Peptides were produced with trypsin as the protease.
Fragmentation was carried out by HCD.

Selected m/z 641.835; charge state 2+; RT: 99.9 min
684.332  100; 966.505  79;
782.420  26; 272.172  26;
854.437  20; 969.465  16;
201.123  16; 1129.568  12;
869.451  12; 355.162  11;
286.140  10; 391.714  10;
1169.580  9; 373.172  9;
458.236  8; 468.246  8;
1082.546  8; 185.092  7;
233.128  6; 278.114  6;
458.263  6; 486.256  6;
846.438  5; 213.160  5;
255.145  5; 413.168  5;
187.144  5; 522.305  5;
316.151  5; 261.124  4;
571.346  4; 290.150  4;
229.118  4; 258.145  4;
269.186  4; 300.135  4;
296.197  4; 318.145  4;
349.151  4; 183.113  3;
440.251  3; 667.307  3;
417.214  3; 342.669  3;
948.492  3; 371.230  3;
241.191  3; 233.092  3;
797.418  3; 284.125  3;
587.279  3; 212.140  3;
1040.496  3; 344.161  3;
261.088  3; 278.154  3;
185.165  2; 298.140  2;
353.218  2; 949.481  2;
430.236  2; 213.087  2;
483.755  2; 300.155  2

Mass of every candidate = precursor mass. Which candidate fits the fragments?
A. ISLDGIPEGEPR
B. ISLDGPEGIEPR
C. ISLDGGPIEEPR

Best fit: A

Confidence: 99%
Explained peaks: y6+ at 684.33 | y2+ at 272.17 | y8+ at 854.44 | y9+ at 969.47 | b2+ at 201.12 | int LDG at 286.14 | y11+ at 1169.58 | int SLDG at 373.17 | y4+ at 458.24 | b5-H2O+ at 468.25 | y10+ at 1082.55 | a5+ at 458.26 | b5+ at 486.26 | y2-NH3+ at 255.15 | int PEGE at 413.17 | int SLD at 316.15 | int LD at 229.12 | b3-H2O+ at 296.20 | b2-H2O+ at 183.11 | y6-NH3+ at 667.31 | y6++ at 342.67 | y7+ at 797.42 | int PEG at 284.13 | y5+ at 587.28 | int SLD-H2O at 298.14
Apparently also in the isolation window: GPYPSPYYLAR (2+, m/z 642.32): b3+ at 318.15 | y4+ at 522.31 | y6+ at 782.42 | y7+ at 869.45 | y8+ at 966.51 | y9+ at 1129.57